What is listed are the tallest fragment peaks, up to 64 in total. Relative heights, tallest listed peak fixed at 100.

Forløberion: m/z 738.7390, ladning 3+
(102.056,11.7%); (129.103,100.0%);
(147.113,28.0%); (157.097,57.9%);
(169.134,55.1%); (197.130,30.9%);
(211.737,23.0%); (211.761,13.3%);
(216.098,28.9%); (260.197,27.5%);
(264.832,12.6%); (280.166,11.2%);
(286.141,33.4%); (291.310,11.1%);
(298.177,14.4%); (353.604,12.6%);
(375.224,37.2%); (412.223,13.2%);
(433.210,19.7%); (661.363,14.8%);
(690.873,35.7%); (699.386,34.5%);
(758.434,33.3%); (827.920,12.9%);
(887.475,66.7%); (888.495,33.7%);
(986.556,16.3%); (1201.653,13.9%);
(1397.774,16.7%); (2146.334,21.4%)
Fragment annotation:
- 147.113: y1 +K
- 260.197: y2 +L
- 375.224: y3 +D
- 758.434: y7
- 887.475: y8 +E
- 986.556: y9 +V
- 1201.653: y11 +TN
- 1397.774: y13 +PV
- 699.386: y13++
- 157.097: b2 +GV
- 286.141: b3 +E
- 433.210: b4 +F
- 690.873: y13-NH3++
- 129.103: a2
- 169.134: int PV-CO
- 197.130: int PV
- 216.098: int TN
- 280.166: int PVT-H2O
- 298.177: int PVT
- 102.056: immonium E
Best candidate: GVEFLTGLPVTNVEGNVIDLK
Estimated probability: 99%
Elemental formula: C100H164N24O32; Calculated mass: 2213.1943 Da; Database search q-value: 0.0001; Organism: Bacillus subtilis; Neutral mass: 2213.195 Da; Order taken from the database: G1-V2, L5-L8, P9-V10, T11-N12, G15-I18

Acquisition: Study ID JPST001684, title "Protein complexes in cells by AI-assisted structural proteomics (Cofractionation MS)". Species sampled: Bacillus subtilis subsp. subtilis str. 168. Conditions of this sample: strain: 168. Peptides were produced with trypsin as the protease. For these measurements the instrument was Q Exactive.